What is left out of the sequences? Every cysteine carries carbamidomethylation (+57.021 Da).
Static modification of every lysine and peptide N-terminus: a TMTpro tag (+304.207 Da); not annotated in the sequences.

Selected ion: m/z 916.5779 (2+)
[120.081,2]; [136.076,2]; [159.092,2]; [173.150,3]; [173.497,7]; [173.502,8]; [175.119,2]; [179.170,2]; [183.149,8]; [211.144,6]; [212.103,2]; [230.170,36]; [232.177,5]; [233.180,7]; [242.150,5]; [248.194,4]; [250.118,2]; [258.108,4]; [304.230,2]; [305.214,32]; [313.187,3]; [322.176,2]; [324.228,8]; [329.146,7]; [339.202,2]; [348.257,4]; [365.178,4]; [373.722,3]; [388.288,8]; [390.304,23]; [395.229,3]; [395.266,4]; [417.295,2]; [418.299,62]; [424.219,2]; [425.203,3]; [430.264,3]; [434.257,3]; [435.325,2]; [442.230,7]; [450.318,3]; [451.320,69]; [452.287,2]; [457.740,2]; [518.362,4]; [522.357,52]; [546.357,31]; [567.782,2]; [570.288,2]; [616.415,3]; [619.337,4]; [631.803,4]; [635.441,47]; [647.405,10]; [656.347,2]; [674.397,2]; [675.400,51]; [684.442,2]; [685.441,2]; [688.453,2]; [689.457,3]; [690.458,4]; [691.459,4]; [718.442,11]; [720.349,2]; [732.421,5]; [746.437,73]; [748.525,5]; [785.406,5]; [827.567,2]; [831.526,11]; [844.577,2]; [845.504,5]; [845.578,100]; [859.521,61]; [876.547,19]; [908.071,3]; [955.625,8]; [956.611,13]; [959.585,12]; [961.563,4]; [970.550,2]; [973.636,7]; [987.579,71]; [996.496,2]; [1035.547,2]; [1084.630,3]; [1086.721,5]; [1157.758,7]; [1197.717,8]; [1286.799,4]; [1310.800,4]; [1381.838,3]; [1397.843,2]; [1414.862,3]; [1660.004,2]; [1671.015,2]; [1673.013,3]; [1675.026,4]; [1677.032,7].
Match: LQEALQPILAK
Match probability: 0.99
Other contenders: nothing close
Chemical formula: C72[13C]14H148N16[15N]4O22; Monoisotopic mass: 1831.1428 Da; Error: -0.9 ppm; Explained intensity: 78%; Bond coverage: 10 of 10; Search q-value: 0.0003; From protein: Regulator of G-protein signaling 14 (Rgs14, O08773); Position in protein: 395-405; Organism: Rattus norvegicus
Labelled peaks: 451.320 y1 +K | 522.357 y2 +A | 635.441 y3 +L | 748.525 y4 +I | 845.578 y5 +P | 973.636 y6 +Q | 1086.721 y7 +L | 1157.758 y8 +A | 1286.799 y9 +E | 1414.862 y10 +Q | 418.299 b1 +L | 546.357 b2 +Q | 675.400 b3 +E | 746.437 b4 +A | 859.521 b5 +L | 987.579 b6 +Q | 1084.630 b7 +P | 1197.717 b8 +I | 1310.800 b9 +L | 1381.838 b10 +A | 956.611 y6-NH3 | 1397.843 y10-NH3 | 970.550 b6-NH3 | 390.304 a1 | 518.362 a2 | 647.405 a3 | 718.442 a4 | 831.526 a5 | 959.585 a6 | 908.071 prec-NH3++ | 183.149 internal PI-CO | 211.144 internal PI | 242.150 internal LQ | 258.108 internal QE | 313.187 internal ALQ | 324.228 internal PIL | 329.146 internal QEA | 339.202 internal LQP | 395.266 internal PILA | 442.230 internal QEAL | 452.287 internal LQPI | 305.214 whole tag

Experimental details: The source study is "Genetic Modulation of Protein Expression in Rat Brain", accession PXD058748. The sample originates from Rattus norvegicus. The sample: material: whole brain. Cleavage enzyme: trypsin. Fragmentation by HCD; spectra measured on Orbitrap Fusion.